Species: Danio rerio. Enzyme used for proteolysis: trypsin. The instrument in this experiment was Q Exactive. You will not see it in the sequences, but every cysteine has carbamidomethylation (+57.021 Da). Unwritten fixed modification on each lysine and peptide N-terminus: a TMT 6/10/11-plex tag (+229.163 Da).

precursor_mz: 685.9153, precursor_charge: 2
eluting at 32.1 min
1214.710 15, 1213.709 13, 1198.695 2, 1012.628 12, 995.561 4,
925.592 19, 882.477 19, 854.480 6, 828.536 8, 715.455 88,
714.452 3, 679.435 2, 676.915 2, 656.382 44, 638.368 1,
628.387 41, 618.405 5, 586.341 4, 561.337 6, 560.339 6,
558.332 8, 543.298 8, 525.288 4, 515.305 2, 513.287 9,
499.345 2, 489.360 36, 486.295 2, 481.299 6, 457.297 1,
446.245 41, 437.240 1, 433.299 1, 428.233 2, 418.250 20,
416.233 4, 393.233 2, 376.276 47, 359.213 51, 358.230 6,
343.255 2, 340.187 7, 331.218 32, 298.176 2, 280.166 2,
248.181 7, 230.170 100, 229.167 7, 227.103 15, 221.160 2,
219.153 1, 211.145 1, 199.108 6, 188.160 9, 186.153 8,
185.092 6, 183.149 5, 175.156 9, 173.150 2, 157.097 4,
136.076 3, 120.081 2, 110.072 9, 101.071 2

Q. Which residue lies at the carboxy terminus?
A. Lysine, K.

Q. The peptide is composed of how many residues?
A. 8 amino acid residues.

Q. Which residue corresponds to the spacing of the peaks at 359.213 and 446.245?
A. Taking the difference yields 87.032, in agreement with serine (S), residue mass 87.032.

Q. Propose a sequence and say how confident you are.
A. ESPLPEIK (0.99)

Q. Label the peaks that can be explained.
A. 157.097 -> int. SP-CO, 183.149 -> int. PL-CO, 185.092 -> int. SP, 199.108 -> int. PE-CO, 211.145 -> int. PL, 227.103 -> int. PE, 230.170 -> tag ion, 280.166 -> int. SPL-H2O, 298.176 -> int. SPL, 331.218 -> a(1), 340.187 -> int. LPE, 358.230 -> y(4)^2, 359.213 -> b(1), 376.276 -> y(1), 418.250 -> a(2), 428.233 -> b(2)-H2O, 437.240 -> int. PLPE, 446.245 -> b(2), 489.360 -> y(2), 515.305 -> a(3), 525.288 -> b(3)-H2O, 543.298 -> b(3), 618.405 -> y(3), 628.387 -> a(4), 638.368 -> b(4)-H2O, 656.382 -> b(4), 676.915 -> prec-H2O^2, 715.455 -> y(4), 828.536 -> y(5), 854.480 -> a(6), 882.477 -> b(6), 925.592 -> y(6), 995.561 -> b(7), 1012.628 -> y(7)

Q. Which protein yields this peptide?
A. Cytochrome c oxidase subunit 4 (cox4i1, Q6TNV0), residues 43 to 50.

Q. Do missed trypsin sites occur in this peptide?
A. None present.